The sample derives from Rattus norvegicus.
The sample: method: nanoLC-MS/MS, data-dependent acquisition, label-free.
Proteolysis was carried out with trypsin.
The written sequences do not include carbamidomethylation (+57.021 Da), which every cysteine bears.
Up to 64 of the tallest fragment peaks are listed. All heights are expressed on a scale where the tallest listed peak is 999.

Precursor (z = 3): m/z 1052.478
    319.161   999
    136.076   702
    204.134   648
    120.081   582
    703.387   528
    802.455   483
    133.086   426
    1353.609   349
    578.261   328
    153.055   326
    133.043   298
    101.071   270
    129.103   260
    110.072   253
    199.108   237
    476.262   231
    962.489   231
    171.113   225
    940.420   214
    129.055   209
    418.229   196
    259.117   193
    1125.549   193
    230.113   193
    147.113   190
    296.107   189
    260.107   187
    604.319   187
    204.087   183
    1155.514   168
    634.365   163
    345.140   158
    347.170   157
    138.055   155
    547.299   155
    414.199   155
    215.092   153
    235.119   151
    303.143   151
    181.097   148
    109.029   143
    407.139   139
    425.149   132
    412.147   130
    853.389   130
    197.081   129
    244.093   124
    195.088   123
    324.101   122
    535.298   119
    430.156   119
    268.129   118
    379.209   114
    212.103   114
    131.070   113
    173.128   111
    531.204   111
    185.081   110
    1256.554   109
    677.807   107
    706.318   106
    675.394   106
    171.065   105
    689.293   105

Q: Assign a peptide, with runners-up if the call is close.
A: APHGLAGVVCYTQDADFPTSQSFQCVN[+0.9840]GK (confident, 99%)

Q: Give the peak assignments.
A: Q immonium 101.07, H immonium 110.07, F immonium 120.08, y1-H2O 129.10, C(cam) immonium 133.04, Y immonium 136.08, y1 147.11, internal-GL 171.11, internal-PT-H2O 181.10, internal-HG 195.09, internal-PT 199.11, y2 204.13, internal-TQ-H2O 212.10, internal-TQ 230.11, internal-PH 235.12, internal-QD 244.09, internal-VC 260.11, internal-CY-CO 296.11, y3 319.16, internal-CY 324.10, internal-TQD 345.14, internal-HGLA 379.21, internal-CYT-H2O 407.14, internal-PTSQ 414.20, y4 418.23, internal-CYT 425.15, internal-QDAD 430.16, b5 476.26, b6 547.30, y5 578.26, b7 604.32, a8 675.39, y6-NH3 689.29, b8 703.39, y6 706.32, b9 802.46, y7 853.39, y8 940.42, b10 962.49, b11 1125.55, y10 1155.51, y11 1256.55, y12 1353.61